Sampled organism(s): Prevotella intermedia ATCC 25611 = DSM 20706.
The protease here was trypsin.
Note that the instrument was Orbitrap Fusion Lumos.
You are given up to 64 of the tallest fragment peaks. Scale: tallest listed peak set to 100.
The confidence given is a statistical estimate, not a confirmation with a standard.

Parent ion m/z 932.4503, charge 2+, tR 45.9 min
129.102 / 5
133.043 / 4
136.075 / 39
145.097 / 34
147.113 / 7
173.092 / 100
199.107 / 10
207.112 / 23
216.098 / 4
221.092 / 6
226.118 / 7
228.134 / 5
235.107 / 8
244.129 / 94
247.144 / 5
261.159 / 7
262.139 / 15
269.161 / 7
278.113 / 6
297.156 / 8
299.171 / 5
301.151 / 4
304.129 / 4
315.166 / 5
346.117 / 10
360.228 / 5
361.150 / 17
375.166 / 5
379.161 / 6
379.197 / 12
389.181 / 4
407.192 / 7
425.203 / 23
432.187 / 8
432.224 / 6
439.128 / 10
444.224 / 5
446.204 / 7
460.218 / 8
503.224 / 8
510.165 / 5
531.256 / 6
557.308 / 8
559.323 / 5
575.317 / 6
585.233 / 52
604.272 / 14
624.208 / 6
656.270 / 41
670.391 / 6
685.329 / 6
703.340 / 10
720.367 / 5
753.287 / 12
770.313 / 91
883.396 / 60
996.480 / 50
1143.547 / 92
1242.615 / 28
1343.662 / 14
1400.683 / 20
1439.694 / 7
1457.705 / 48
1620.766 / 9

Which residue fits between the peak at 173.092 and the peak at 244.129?
The two peaks differ by 71.037; this matches alanine (A), residue mass 71.037.

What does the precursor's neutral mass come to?
Multiplying (m/z − 1.00728) by 2 gives a neutral mass of 1862.886 Da.

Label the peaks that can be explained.
147.113 y1 +K, 262.139 y2 +D, 425.203 y3 +Y, 585.233 y4 +C[Carbamidomethyl], 656.270 y5 +A, 770.313 y6 +N, 883.396 y7 +I, 996.480 y8 +L, 1143.547 y9 +F, 1242.615 y10 +V, 1343.662 y11 +T, 1400.683 y12 +G, 1457.705 y13 +G, 1620.766 y14 +Y, 173.092 b2 +TA, 244.129 b3 +A, 407.192 b4 +Y, 1439.694 b14, 129.102 y1-18, 753.287 y6-17, 226.118 b3-18, 389.181 b4-18, 446.204 b5-18, 503.224 b6-18, 604.272 b7-18, 703.340 b8-18, 145.097 a2, 379.197 a4, 207.112 AY-28 internal, 216.098 GGT internal, 221.092 YG internal, 228.134 IN internal, 235.107 AY internal, 247.144 VF internal, 261.159 FL internal, 278.113 YGG internal, 299.171 INA internal, 315.166 GGTV internal, 346.117 NAC[Carbamidomethyl] internal, 360.228 VFL internal, 379.161 YGGT internal, 439.128 C[Carbamidomethyl]YD internal, 510.165 AC[Carbamidomethyl]YD internal, 133.043 imm(C(cam)), 136.075 imm(Y)

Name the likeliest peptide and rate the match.
#1 TAAYGGTVFLINAC[Carbamidomethyl]YDK - 0.99